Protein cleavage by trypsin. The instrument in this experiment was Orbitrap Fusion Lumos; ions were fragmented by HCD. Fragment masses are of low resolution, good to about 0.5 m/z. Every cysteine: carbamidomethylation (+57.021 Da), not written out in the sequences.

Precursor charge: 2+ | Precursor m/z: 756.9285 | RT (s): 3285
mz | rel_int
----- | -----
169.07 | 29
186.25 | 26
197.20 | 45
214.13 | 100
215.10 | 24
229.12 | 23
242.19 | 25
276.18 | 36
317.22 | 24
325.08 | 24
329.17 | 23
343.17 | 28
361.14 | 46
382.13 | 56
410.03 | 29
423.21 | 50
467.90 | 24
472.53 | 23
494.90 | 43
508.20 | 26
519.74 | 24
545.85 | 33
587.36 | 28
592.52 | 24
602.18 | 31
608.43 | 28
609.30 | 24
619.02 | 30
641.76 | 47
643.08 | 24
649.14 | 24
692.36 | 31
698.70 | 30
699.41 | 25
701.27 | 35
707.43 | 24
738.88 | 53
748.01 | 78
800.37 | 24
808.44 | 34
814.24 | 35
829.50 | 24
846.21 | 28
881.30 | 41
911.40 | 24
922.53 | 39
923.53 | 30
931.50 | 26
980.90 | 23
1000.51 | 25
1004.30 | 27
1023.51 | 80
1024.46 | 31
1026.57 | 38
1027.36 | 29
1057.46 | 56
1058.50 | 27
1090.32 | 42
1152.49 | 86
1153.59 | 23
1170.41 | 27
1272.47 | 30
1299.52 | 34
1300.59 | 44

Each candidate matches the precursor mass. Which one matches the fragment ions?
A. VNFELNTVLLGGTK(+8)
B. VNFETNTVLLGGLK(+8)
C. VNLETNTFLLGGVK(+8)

Choose B, VNFETNTVLLGGLK(+8). The counts of b and y ions that match are 6 for A, 12 for B and 4 for C.

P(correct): 99%
Annotation: 214.13 = b(2); 325.08 = y(3); 343.17 = b(3)-H2O; 361.14 = b(3); 382.13 = y(4); 608.43 = y(6); 707.43 = y(7); 748.01 = p-H2O(2+); 808.44 = y(8); 922.53 = y(9); 1000.51 = b(9)-H2O; 1023.51 = y(10); 1024.46 = y(10) 13C; 1152.49 = y(11); 1153.59 = y(11) 13C; 1170.41 = b(11)-H2O; 1299.52 = y(12)